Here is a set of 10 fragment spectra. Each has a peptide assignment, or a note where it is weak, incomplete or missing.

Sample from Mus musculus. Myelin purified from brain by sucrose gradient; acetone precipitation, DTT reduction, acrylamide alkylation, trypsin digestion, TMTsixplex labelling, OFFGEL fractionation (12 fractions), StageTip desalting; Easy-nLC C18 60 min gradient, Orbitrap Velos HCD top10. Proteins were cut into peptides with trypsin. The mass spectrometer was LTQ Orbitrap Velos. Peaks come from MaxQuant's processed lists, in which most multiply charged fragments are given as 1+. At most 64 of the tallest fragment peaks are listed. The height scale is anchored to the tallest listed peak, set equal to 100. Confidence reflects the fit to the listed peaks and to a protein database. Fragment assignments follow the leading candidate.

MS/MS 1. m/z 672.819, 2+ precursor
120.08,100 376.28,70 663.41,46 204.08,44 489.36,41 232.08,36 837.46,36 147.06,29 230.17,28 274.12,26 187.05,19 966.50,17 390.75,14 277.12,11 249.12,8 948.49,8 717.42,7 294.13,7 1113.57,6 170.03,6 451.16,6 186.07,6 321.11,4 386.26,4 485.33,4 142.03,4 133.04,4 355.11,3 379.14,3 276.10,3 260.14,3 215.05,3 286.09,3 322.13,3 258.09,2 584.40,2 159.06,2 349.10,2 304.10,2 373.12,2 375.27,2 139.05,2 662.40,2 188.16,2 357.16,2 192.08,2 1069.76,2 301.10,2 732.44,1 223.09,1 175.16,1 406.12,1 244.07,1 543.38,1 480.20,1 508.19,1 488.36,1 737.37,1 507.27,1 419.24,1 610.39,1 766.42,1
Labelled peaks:
ion	m/z
y1 +K(+229.16)	376.28
y2 +I	489.36
y3 +C(+71.04)	663.41
y4 +C(+71.04)	837.46
y4^2	419.24
y5 +E	966.50
y6 +F	1113.57
b2 +GC(+71.04)	232.08
b3 +F	379.14
b4 +E	508.19
y5-18	948.49
a2	204.08
a4	480.20
int FE-28	249.12
int EC(+71.04)-28	276.10
int FE	277.12
int EC(+71.04)-18	286.09
int C(+71.04)F-28	294.13
int EC(+71.04)	304.10
int C(+71.04)C(+71.04)-28	321.11
int C(+71.04)F	322.13
int C(+71.04)C(+71.04)	349.10
int C(+71.04)FE	451.16
immonium F	120.08
tag ion	230.17
Top hit: GC(+71.04)FEC(+71.04)C(+71.04)IK(+229.16)
How sure: 99%
Formula: C54[13C]4H94N13[15N]O16S3 | Monoisotopic mass: 1343.6239 Da | Measured neutral mass: 1343.623 Da | Residues the ladder does not order: G1-C2

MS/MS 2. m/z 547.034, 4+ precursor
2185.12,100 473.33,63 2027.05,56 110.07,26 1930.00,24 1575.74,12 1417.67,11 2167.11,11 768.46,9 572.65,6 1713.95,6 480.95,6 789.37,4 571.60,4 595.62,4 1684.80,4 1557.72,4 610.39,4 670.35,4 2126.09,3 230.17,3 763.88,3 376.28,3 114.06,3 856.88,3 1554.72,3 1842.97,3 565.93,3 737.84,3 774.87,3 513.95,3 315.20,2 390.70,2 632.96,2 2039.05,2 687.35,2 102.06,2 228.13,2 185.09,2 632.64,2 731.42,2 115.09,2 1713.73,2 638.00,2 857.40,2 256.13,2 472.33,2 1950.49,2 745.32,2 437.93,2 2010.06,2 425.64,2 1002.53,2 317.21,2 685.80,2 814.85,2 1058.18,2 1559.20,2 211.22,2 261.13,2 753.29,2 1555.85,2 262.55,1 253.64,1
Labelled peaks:
ion	m/z
y1 +K(+229.16)	376.28
y2 +P	473.33
y3 +H	610.39
y5 +GT	768.46
y13	1684.80
b1 +(+229.16)-S	317.21
b5	687.35
b11	1417.67
b12^2 +G	737.84
b13 +T	1575.74
b14^2 +H	856.88
b14^3	571.60
b13-18	1557.72
parent	2185.12
immonium E	102.06
immonium H	110.07
tag ion	230.17
Top hit: (+229.16)-SPSEGTDEK(+72.02)ANGTHPK(+229.16)
How sure: 45%
Measured neutral mass: 2184.107 Da

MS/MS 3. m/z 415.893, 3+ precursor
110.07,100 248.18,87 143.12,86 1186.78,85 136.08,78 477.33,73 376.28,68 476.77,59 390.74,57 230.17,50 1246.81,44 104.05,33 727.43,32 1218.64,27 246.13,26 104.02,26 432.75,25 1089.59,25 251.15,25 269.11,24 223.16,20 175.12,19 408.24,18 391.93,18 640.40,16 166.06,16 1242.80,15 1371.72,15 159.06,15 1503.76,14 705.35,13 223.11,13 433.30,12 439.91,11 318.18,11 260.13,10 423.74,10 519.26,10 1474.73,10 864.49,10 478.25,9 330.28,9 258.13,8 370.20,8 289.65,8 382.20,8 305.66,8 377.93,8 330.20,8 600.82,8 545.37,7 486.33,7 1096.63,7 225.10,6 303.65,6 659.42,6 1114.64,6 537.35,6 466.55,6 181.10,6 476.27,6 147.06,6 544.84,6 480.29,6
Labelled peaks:
ion	m/z
y1 +K(+229.16)	376.28
y2 +T	477.33
y3 +Y	640.40
y4 +S	727.43
y5 +H	864.49
y5^2	432.75
y7 +HI	1114.64
b2 +MH	269.11
b3 +I	382.20
b4 +H	519.26
b4^2	260.13
b5^2 +S	303.65
y5-18^2	423.74
y6-18^2	480.29
y7-18	1096.63
immonium M	104.05
immonium H	110.07
immonium Y	136.08
tag ion	230.17
Top hit: MHIHSYTK(+229.16)
How sure: 99%
Formula: C53[13C]4H89N14[15N]O14S | Monoisotopic mass: 1244.6539 Da | Measured neutral mass: 1244.657 Da | Residues the ladder does not order: none

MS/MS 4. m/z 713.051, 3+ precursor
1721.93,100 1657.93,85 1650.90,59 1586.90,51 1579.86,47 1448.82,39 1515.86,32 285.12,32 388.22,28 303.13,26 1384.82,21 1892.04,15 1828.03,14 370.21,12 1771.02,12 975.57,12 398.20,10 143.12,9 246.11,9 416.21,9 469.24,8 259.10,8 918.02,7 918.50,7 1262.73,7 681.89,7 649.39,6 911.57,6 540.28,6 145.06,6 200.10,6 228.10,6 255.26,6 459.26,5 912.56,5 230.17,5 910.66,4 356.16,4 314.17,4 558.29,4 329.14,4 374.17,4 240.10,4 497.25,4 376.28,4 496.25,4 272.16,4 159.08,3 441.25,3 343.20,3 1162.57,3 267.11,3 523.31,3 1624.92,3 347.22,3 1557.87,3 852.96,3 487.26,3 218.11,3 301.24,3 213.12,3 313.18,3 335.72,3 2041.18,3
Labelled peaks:
ion	m/z
y1 +K(+229.16)	376.28
y2 +M(+15.99)	523.31
y6	975.57
y8 +MR	1262.73
y10 +SV	1448.82
y11 +M	1579.86
y12 +A	1650.90
y13 +A	1721.93
y15 +GI	1892.04
b2 +SG	145.06
b3 +T	246.11
b4 +G	303.13
b5 +I	416.21
b7 +AA	558.29
b12	1162.57
y6-64	911.57
y10-64	1384.82
y11-64	1515.86
y12-64	1586.90
y13-64	1657.93
y13-17^2	852.96
y14-64	1771.02
y15-64	1828.03
b3-18	228.10
b4-18	285.12
b5-18	398.20
b6-18	469.24
b7-18	540.28
a3	218.11
a5	388.22
int GT	159.08
int TGI	272.16
int TGIA	343.20
tag ion	230.17
Top hit: SGTGIAAMSVMRPELIM(+15.99)K(+229.16)
How sure: 99%
Formula: C88[13C]4H162N23[15N]O27S3 | Monoisotopic mass: 2136.1308 Da | Measured neutral mass: 2136.131 Da | Residues the ladder does not order: S1-G2, S9-V10, M11-R12, P13-I16

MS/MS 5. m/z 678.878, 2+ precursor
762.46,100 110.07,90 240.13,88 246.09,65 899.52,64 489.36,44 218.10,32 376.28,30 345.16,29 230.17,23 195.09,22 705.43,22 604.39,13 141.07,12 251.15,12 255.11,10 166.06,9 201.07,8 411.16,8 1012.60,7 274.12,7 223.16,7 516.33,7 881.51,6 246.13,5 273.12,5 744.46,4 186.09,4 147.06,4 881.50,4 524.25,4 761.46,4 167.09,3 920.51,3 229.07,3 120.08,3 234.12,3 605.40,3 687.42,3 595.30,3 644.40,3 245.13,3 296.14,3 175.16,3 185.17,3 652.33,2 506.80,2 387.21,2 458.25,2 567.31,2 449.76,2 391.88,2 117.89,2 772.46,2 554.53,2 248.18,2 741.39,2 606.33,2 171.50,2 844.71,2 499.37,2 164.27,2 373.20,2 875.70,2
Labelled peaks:
ion	m/z
y1 +K(+229.16)	376.28
y2 +L	489.36
y3 +D	604.39
y4 +T	705.43
y5 +G	762.46
y6 +H	899.52
y7 +I	1012.60
y7^2	506.80
b2 +AC(+71.04)	246.09
b3 +V	345.16
b5 +IH	595.30
b6 +G	652.33
y4-18	687.42
y6-18	881.51
a2	218.10
a5	567.31
int HG-28	167.09
int HG	195.09
int IH-28	223.16
int C(+71.04)V-28	246.13
int IH	251.15
int C(+71.04)V	274.12
int HGT	296.14
int HGTD	411.16
immonium H	110.07
tag ion	230.17
Top hit: AC(+71.04)VIHGTDLK(+229.16)
How sure: 99%
Formula: C56[13C]4H102N15[15N]O17S | Monoisotopic mass: 1355.7434 Da | Measured neutral mass: 1355.741 Da | Residues the ladder does not order: A1-C2

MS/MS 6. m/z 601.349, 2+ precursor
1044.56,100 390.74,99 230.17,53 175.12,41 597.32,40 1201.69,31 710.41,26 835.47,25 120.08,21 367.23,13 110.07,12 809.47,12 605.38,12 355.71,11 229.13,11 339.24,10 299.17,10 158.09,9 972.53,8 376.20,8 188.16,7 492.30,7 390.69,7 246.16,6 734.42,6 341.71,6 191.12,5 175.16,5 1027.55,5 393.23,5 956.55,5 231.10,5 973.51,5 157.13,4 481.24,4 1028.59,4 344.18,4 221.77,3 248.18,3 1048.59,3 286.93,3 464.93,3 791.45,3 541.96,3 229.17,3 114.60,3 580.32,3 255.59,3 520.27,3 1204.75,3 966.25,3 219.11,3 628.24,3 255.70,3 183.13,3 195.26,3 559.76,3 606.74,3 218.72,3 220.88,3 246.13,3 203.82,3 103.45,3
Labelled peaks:
ion	m/z
y1 +R	175.12
y2 +A	246.16
y3 +F	393.23
y4 +V	492.30
y5 +I	605.38
y6 +E	734.42
y7 +T	835.47
b1 +(+229.16)-H	367.23
b3 +TE	597.32
b4 +I	710.41
b4^2	355.71
b5 +V	809.47
b6 +F	956.55
y1-17	158.09
y2-17	229.13
y3-17	376.20
b5-18	791.45
a1	339.24
parent	1201.69
int TEI	344.18
immonium H	110.07
immonium F	120.08
tag ion	230.17
Top hit: (+229.16)-HTEIVFAR
How sure: 99%
Formula: C52[13C]4H89N14[15N]O14 | Monoisotopic mass: 1200.6818 Da | Measured neutral mass: 1200.683 Da | Residues the ladder does not order: none

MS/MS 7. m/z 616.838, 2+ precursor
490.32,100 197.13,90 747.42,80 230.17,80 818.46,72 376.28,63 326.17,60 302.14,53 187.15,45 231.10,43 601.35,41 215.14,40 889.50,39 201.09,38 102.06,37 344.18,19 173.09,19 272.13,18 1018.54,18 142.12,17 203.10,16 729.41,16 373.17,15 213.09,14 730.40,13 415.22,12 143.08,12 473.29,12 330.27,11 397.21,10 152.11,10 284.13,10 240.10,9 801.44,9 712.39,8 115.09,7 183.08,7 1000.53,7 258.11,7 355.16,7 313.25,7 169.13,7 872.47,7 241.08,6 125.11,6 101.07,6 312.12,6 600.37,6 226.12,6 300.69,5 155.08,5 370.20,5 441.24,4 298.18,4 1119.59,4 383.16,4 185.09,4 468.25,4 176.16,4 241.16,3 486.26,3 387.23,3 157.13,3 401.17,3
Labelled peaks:
ion	m/z
y1 +K(+229.16)	376.28
y2 +N	490.32
y4 +EQ	747.42
y5 +A	818.46
y6 +A	889.50
y7 +E	1018.54
y8 +T	1119.59
b2 +LT	215.14
b3 +E	344.18
b4 +A	415.22
b5 +A	486.26
y2-17	473.29
y3-18	600.37
y3-17	601.35
y4-18	729.41
y4-17	730.40
y5-17	801.44
y6-17	872.47
y7-18	1000.53
b2-18	197.13
b3-18	326.17
b4-18	397.21
b5-18	468.25
a2	187.15
a4	387.23
int AA-28	115.09
int AA	143.08
int EA-28	173.09
int EA-18	183.08
int EA	201.09
int TE-28	203.10
int TE-18	213.09
int TE	231.10
int EQ-18	240.10
int EQ	258.11
int EAA	272.13
int TEA-18	284.13
int TEA	302.14
int TEAA	373.17
int EAAE	401.17
immonium Q	101.07
immonium E	102.06
tag ion	230.17
Top hit: LTEAAEQNK(+229.16)
How sure: 99%
Formula: C49[13C]4H90N13[15N]O19 | Monoisotopic mass: 1231.6611 Da | Measured neutral mass: 1231.661 Da | Residues the ladder does not order: E6-Q7

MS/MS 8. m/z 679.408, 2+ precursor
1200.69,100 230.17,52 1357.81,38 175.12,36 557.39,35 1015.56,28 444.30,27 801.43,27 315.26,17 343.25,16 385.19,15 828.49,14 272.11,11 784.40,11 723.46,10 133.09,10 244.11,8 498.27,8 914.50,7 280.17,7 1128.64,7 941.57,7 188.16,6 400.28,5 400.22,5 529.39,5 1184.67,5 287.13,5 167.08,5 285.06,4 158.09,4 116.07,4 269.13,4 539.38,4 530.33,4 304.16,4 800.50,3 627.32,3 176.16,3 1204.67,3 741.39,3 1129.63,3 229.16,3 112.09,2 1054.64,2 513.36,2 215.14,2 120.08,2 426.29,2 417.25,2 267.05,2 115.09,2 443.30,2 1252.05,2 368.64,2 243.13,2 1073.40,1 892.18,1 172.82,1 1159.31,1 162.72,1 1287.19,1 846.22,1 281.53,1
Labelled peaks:
ion	m/z
y1 +R	175.12
y2 +E	304.16
y3 +L	417.25
y4 +I	530.33
y5^2 +K(+229.16)	444.30
b2 +LE	243.13
b5 +MPK(+229.16)	828.49
b6 +I	941.57
b7 +L	1054.64
y1-17	158.09
y2-17	287.13
y3-17	400.22
a2	215.14
a5	800.50
parent	1357.81
immonium R-17	112.09
tag ion	230.17
Top hit: LEMPK(+229.16)ILER
How sure: 99%
Formula: C58[13C]4H109N14[15N]O16S | Monoisotopic mass: 1356.8002 Da | Measured neutral mass: 1356.801 Da | Residues the ladder does not order: L1-E2, M3-P4

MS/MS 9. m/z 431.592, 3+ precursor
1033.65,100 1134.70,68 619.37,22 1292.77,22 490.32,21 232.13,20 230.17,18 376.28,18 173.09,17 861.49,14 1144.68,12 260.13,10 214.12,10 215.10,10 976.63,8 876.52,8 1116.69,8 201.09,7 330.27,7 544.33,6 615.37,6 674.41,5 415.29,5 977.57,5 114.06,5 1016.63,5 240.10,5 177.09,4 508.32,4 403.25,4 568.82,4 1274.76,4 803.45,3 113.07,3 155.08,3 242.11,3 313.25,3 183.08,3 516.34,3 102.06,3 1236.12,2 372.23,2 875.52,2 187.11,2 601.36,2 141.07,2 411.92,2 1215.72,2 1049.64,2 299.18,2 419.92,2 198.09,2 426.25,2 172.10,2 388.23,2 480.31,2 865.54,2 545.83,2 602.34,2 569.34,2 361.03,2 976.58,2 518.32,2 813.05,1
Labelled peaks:
ion	m/z
y1 +K(+229.16)	376.28
y2 +N	490.32
y5 +DK(+229.16)A	1033.65
b2 +AT	173.09
b3 +S	260.13
b6 +DK(+229.16)A	803.45
y3-17	544.33
y5-17	1016.63
y5-18^2	508.32
b2-18	155.08
b3-18	242.11
a3	232.13
parent	1292.77
tag ion	230.17
Top hit: ATSDK(+229.16)ANK(+229.16)
How sure: 85%
Formula: C49[13C]8H99N13[15N]2O18 | Monoisotopic mass: 1291.7502 Da | Measured neutral mass: 1291.754 Da | Residues the ladder does not order: A1-T2, D4-A6

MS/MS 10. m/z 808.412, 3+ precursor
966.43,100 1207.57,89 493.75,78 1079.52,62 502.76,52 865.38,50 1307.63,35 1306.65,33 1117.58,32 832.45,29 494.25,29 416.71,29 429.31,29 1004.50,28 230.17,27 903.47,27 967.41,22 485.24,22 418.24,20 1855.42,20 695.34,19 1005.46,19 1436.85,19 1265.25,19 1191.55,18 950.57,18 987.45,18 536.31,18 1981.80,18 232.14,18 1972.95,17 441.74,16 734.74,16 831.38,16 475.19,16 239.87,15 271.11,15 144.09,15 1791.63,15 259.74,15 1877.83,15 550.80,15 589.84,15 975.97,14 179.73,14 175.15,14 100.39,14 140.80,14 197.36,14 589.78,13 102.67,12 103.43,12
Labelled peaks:
ion	m/z
y2 +GR	232.14
y4 +SV	418.24
y8	865.38
y9 +T	966.43
y10 +I	1079.52
y11 +Q	1207.57
y12 +V	1306.65
b5^2	416.71
b6 +A	903.47
b7 +T	1004.50
b7^2	502.76
b8 +L	1117.58
b7-18^2	493.75
b7-17^2	494.25
tag ion	230.17
Top hit: K(+229.16)AC(+71.04)NDATLVQITSNMDSVGR
How sure: 75%
Alternative assignments: (+229.16)-KAC(+71.04)NDATLVQITSNMDSVGR, 20%
The peaks do not settle the modification site.
Measured neutral mass: 2422.214 Da